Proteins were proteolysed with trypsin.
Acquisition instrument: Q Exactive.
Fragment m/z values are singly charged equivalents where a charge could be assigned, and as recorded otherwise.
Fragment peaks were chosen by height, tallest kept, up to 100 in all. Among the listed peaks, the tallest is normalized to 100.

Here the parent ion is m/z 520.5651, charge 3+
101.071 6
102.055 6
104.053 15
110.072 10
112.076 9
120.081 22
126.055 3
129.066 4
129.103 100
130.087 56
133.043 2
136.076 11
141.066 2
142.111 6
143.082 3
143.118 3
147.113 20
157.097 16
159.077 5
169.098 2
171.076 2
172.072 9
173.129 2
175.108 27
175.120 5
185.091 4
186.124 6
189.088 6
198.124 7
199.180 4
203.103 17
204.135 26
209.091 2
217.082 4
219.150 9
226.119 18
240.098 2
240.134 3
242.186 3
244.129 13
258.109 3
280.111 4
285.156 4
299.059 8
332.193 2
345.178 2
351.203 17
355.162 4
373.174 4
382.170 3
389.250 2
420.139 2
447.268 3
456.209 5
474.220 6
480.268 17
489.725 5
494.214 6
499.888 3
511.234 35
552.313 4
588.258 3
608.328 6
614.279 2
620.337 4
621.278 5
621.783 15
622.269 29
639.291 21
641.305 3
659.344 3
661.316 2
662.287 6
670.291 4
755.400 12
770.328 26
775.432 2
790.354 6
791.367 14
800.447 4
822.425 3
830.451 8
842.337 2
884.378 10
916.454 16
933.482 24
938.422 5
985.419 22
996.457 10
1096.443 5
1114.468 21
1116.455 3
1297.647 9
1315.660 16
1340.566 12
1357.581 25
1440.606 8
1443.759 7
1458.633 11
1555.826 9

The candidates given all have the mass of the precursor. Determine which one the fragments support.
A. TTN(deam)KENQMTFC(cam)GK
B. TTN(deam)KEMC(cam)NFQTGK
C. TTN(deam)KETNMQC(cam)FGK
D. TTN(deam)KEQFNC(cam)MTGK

(C)

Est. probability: 0.99
Peaks accounted for: y1 147.113; y2 204.135; y3 351.203; y4 511.234; y5 639.291; y6 770.328; y7 884.378; y8 985.419; y9 1114.468; y10++ 621.783; y11 1357.581; y12 1458.633; b2 203.103; b7 790.354; y1-H2O 129.103; y1-NH3 130.087; y2-H2O 186.124; y4-NH3 494.214; y5-NH3 622.269; y9-H2O 1096.443; y11-NH3 1340.566; y11-H2O++ 670.291; y12-H2O 1440.606; b2-H2O 185.091; a2 175.108; int TN(deam)-CO 189.088; int TN(deam) 217.082; int N(deam)K 244.129; int TN(deam)K 345.178; int N(deam)KE-H2O 355.162; int N(deam)KE 373.174; int MQC(cam) 420.139; int TN(deam)KE 474.220; immonium Q 101.071; immonium E 102.055; immonium M 104.053; immonium F 120.081; immonium C(cam) 133.043